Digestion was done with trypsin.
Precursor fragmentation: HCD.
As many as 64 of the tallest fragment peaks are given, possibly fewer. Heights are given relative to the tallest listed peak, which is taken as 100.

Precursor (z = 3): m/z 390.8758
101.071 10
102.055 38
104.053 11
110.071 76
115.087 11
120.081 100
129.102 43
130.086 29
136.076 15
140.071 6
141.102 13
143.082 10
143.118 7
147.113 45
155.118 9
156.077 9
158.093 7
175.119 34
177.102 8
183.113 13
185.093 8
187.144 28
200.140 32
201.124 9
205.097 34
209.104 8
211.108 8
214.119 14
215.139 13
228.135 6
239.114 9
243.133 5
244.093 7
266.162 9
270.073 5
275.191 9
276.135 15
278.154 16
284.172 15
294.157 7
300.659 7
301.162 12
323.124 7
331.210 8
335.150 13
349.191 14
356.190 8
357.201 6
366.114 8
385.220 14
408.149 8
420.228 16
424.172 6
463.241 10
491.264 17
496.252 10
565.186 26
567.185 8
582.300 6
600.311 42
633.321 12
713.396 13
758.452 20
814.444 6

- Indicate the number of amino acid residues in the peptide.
  It contains 10 residues.

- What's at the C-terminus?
  K (lysine).

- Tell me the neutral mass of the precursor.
  First m/z − 1.00728, then × 3: 1169.606 Da.

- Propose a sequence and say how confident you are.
  NLETLSQTHK (prob. 99%)

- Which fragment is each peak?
  imm(Q) = 101.07, imm(E) = 102.06, imm(H) = 110.07, y1-H2O = 129.10, y1-NH3 = 130.09, y1 = 147.11, a2 = 200.14, b2-NH3 = 211.11, b2 = 228.14, y2-H2O = 266.16, y2 = 284.17, y5^2 = 300.66, y6^2 = 357.20, y3 = 385.22, y8-H2O^2 = 463.24, y4-NH3 = 496.25, y5-H2O = 582.30, y5 = 600.31, y6 = 713.40, y7 = 814.44

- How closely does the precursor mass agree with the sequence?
  The m/z should be 390.8753 in theory, so the error is +1.3 ppm.

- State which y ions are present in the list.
  y1, y2, y3, y5, y6 and y7.

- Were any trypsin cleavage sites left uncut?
  There are none.